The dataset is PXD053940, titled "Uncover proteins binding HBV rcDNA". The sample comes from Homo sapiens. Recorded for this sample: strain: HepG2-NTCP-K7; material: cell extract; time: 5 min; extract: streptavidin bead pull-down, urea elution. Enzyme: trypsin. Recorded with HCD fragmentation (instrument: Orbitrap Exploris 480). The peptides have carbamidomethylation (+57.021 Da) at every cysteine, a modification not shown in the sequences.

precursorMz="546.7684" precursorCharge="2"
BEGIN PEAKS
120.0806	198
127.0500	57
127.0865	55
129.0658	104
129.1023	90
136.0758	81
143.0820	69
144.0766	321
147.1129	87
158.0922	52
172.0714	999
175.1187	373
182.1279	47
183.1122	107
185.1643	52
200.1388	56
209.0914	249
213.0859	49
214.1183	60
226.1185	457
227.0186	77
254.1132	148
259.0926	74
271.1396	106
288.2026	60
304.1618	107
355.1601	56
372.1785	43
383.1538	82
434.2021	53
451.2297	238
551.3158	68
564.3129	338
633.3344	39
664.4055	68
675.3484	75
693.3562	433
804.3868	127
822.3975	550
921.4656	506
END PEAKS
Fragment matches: b1 (172.0714), y6 (822.3975), y7 (921.4656), y5 (693.3562), y1 (175.1187), y4 (564.3129), a1 (144.0766), y3 (451.2297), Imm-F (120.0806), b2-17 (254.1132), y6-18 (804.3868), y2 (304.1618), b2 (271.1396), b3-17 (383.1538), y5-18 (675.3484), internal EE (259.0926), y3-17 (434.2021), y1-17 (158.0922), internal EEL (372.1785)
Assignment: [Carbamyl]-QVEELFER
Assignment confidence: 0.85
Lower-ranked matches: anything else - 0.15
Modifications: carbamylation on the N-terminus | Formula: C47H73N13O17 | Calculated monoisotopic mass: 1091.5247 Da | Error: -2.3 ppm | Intensity explained: 71% | Source protein: General transcription factor II-I (GTF2I, P78347) | Measured neutral mass: 1091.522 Da | Order taken from the database: none